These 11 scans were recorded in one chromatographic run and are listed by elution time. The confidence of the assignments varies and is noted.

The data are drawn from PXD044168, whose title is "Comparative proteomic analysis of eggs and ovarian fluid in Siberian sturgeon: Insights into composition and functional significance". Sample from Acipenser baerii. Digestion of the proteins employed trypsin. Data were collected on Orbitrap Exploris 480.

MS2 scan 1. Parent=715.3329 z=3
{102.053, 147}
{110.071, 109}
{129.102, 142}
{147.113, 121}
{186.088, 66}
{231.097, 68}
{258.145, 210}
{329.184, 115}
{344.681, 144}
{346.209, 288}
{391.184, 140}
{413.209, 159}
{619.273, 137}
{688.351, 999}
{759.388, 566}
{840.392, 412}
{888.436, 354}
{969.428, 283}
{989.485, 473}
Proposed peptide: VTHESSAQEGQTEAPSIDEK with an M+1 precursor, probability 90%
Monoisotopic mass: 2141.9713 Da
Peak assignments:
y1 147.11
y3 391.18
y6 688.35
y6^2+ 344.68
y7 759.39
y8 888.44
y9 989.49
b8 840.39
b9 969.43
y1-H2O 129.10
y2-H2O 258.15
b12-H2O^2+ 619.27
internal GQ 186.09
internal TE 231.10
imm(H) 110.07

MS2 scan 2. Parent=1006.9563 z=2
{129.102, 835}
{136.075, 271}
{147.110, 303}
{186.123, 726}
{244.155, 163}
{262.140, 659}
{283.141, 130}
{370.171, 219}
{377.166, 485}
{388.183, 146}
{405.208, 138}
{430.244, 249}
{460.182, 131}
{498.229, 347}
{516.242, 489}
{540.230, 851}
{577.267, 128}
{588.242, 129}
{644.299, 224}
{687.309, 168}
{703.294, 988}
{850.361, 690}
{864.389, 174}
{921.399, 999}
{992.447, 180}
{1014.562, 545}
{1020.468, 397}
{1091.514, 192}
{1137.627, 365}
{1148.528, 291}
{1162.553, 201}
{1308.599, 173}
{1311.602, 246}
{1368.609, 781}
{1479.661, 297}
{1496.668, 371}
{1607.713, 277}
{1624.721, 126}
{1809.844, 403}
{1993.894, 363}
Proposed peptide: SDGKQQGYQVAFYYDDK with an M+1 precursor, probability 99%
Monoisotopic mass: 2010.8959 Da
Peak assignments:
y2 262.14
y3 377.17
y4 540.23
y5 703.29
y6 850.36
y7 921.40
y8 1020.47
y9 1148.53
y10 1311.60
y11 1368.61
y12 1496.67
y13 1624.72
y15 1809.84
b4 388.18
b5 516.24
b6 644.30
b8 864.39
b9 992.45
b10 1091.51
b11 1162.55
y1-H2O 129.10
y13-NH3 1607.71
b4-H2O 370.17
b5-H2O 498.23
internal GK 186.12
imm(Y) 136.08

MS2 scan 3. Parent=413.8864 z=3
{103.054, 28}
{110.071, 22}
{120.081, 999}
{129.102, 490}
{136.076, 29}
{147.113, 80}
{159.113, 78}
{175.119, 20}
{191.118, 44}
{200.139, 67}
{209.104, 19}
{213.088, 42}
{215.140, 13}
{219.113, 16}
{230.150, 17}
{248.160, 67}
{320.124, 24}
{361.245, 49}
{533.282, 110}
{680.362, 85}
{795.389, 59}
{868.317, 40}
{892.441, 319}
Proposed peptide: FAKPDFGDLTK with an M+1 precursor, probability 99%
Monoisotopic mass: 1237.6343 Da
Peak assignments:
y1 147.11
y2 248.16
y3 361.25
y6 680.36
y7 795.39
y8 892.44
b2 219.11
y1-H2O 129.10
y2-H2O 230.15
a2 191.12
internal AK 200.14
internal PD 213.09
internal LT 215.14
internal DFG 320.12
imm(F) 120.08

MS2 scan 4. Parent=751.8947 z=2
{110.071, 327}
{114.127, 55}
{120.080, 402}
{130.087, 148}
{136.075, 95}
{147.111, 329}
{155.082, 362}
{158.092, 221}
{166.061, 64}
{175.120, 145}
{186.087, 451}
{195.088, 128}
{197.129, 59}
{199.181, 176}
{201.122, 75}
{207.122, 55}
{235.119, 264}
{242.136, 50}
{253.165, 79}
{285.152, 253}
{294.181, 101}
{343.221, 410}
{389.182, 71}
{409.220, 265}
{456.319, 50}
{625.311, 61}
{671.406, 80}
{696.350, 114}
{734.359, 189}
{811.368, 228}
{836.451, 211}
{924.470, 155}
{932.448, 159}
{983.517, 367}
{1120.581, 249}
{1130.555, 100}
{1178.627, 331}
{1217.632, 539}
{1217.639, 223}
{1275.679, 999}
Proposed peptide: NAVPHFTAAADLFK with an M+1 precursor, probability 99%
Monoisotopic mass: 1500.7725 Da
Peak assignments:
y1 147.11
y2 294.18
y8 836.45
y9 983.52
y10 1120.58
y11 1217.63
b2 186.09
b3 285.15
y1-NH3 130.09
a2 158.09
internal VP 197.13
internal PH-CO 207.12
internal PH 235.12
internal PHFTAA 625.31
imm(H) 110.07
imm(F) 120.08

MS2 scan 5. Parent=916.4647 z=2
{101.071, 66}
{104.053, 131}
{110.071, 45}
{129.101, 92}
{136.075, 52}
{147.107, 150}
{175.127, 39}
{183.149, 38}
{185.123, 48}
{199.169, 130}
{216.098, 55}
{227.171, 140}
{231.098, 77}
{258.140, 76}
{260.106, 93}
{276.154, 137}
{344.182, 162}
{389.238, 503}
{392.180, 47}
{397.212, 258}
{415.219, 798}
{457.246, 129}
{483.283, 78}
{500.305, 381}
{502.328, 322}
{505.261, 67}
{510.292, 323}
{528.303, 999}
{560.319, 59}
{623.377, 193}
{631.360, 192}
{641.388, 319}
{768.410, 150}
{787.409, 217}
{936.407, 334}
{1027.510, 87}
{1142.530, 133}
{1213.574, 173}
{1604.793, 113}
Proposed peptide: LLYDLADQMHAAVGASR with an M+1 precursor, probability 90%
Monoisotopic mass: 1829.9094 Da
Peak assignments:
y6 560.32
y7 631.36
y8 768.41
y10 1027.51
y11 1142.53
y12 1213.57
b4 505.26
imm(Q) 101.07
imm(M) 104.05
imm(H) 110.07
imm(Y) 136.08

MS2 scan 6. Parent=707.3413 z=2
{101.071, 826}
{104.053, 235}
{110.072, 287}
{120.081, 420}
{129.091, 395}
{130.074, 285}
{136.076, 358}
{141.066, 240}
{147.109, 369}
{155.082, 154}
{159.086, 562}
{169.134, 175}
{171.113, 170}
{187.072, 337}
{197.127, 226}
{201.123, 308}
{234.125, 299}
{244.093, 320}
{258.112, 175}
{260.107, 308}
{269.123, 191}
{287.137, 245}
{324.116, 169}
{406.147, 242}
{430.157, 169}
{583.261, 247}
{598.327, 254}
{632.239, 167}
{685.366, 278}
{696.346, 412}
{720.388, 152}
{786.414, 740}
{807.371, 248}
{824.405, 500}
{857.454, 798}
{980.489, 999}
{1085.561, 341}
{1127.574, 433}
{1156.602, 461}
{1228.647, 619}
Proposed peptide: ATNFGVQLCFEGK, probability 90%
Monoisotopic mass: 1412.6758 Da; Precursor mass error: -5.5 ppm
Peak assignments:
y5 583.26
y6 696.35
y7 824.41
y9 980.49
y10 1127.57
b3 287.14
y7-NH3 807.37
b2-H2O 155.08
imm(Q) 101.07
imm(F) 120.08

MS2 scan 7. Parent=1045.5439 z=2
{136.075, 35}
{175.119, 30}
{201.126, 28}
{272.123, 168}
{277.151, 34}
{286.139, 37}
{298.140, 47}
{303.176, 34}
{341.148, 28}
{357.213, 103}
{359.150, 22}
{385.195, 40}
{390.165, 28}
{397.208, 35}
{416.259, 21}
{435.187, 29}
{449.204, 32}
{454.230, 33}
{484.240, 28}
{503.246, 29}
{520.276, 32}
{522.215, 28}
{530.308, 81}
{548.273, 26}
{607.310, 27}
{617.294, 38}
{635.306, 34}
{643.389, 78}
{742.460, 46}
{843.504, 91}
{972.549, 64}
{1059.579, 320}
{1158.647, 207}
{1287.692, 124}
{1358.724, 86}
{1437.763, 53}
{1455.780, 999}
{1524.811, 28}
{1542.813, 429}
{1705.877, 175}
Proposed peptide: VGN[Deamidated]IYSPAEVSETVINIQR, probability 95%
Monoisotopic mass: 2089.0691 Da; Precursor mass error: +2.0 ppm
Peak assignments:
y1 175.12
y2 303.18
y3 416.26
y4 530.31
y5 643.39
y6 742.46
y7 843.50
y8 972.55
y9 1059.58
y10 1158.65
y11 1287.69
y12 1358.72
y13 1455.78
y14 1542.81
y15 1705.88
b3 272.12
b5 548.27
b6 635.31
y13-H2O 1437.76
y14-H2O 1524.81
b6-H2O 617.29
a5 520.28
a6 607.31
internal TV 201.13
internal GN[Deamidated]I 286.14
internal PAE 298.14
internal PAEV 397.21
internal GN[Deamidated]IY 449.20
internal PAEVS 484.24
imm(Y) 136.08

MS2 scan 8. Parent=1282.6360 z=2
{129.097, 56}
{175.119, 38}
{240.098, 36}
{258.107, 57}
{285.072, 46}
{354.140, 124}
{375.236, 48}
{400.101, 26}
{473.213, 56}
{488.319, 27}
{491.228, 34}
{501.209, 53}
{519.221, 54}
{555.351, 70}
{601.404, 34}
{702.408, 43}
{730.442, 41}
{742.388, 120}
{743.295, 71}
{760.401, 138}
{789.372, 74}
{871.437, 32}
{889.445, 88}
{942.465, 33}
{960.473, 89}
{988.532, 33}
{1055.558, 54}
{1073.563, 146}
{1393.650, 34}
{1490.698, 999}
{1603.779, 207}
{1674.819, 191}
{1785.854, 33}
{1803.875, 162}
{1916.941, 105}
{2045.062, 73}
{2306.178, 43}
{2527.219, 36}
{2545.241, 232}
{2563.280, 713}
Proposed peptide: EQNFKLEALPC[Methylthio]QQEEELLSLR with an M+1 precursor, probability 99%
Monoisotopic mass: 2562.2458 Da
Peak assignments:
y1 175.12
y3 375.24
y4 488.32
y5 601.40
y6 730.44
y8 988.53
y11 1393.65
y12 1490.70
y13 1603.78
y14 1674.82
y15 1803.88
y16 1916.94
y17 2045.06
y19 2306.18
b2 258.11
b4 519.22
b6 760.40
b7 889.45
b8 960.47
b9 1073.56
y15-H2O 1785.85
b2-H2O 240.10
b3-H2O 354.14
b4-H2O 501.21
b6-H2O 742.39
b7-H2O 871.44
b8-H2O 942.47
b9-H2O 1055.56
a4 491.23

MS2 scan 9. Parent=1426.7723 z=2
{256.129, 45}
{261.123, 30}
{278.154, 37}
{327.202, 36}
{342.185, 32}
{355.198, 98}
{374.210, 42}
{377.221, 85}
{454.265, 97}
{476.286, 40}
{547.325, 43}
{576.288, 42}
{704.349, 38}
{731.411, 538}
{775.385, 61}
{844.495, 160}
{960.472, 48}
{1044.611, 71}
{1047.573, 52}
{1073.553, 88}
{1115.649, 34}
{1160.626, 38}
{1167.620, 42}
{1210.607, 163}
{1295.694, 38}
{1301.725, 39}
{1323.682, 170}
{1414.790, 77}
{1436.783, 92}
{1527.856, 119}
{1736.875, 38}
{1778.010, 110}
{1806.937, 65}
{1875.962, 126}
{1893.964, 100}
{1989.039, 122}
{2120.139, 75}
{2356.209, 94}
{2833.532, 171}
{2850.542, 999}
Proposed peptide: YPLMAGAAANIHIINNAASILPSAVVMK with an M+2 precursor, probability 99%
Monoisotopic mass: 2849.5296 Da
Peak assignments:
y2 278.15
y3 377.22
y4 476.29
y5 547.33
y7 731.41
y8 844.50
y10 1044.61
y11 1115.65
y14 1414.79
y15 1527.86
y17 1778.01
y26^2+ 1295.69
b2 261.12
b3 374.21
b5 576.29
b7 704.35
b8 775.39
b10 960.47
b11 1073.55
b12 1210.61
b13 1323.68
b14 1436.78
b18 1806.94
b19 1893.96
b21 2120.14
b19-H2O 1875.96
b20-H2O 1989.04
parent 2850.54
internal PSA 256.13
internal PLM 342.19
internal PSAV 355.20
internal PSAVV 454.27

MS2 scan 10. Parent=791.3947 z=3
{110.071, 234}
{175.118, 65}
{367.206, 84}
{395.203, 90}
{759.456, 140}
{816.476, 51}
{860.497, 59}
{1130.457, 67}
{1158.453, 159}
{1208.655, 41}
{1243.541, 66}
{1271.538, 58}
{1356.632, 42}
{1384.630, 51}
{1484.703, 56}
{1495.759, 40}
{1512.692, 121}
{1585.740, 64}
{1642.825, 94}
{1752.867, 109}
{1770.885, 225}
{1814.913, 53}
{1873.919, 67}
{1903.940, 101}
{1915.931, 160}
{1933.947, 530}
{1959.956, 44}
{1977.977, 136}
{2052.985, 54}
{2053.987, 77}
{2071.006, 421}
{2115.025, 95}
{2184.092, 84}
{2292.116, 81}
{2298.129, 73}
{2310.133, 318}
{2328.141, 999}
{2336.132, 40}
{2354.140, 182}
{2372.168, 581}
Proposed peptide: GSLHYQFASELLQTPVQLFR plus a calcium ion in place of two protons (+37.947 Da), site not determined, probability 40%
Peak assignments:
y1 175.12
y6 759.46
y7 860.50
y15 1814.91
y16 1977.98
y17 2115.03
b4 395.20
b10 1158.45
b11 1271.54
b12 1384.63
b13 1512.69
y16-H2O 1959.96
y19-NH3 2298.13
a10 1130.46
a11 1243.54
a12 1356.63
parent 2372.17
imm(H) 110.07

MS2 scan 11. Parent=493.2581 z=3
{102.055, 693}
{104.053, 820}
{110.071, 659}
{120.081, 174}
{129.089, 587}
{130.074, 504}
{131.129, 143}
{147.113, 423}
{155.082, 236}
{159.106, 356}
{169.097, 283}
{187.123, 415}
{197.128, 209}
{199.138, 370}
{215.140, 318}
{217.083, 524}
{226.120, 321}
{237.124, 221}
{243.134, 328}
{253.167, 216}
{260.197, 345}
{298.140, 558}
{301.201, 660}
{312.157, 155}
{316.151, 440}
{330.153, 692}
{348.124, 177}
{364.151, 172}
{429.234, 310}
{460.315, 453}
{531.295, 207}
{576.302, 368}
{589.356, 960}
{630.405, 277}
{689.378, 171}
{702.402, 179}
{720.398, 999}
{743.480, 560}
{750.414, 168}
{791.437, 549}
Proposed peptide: VSELEQAMESLIK with an M+1 precursor, probability 99%
Monoisotopic mass: 1475.7541 Da
Peak assignments:
y1 147.11
y2 260.20
y4 460.32
y5 589.36
y6 720.40
y7 791.44
b3 316.15
b4 429.23
b2-H2O 169.10
b3-H2O 298.14
internal MES 348.12
imm(E) 102.06
imm(M) 104.05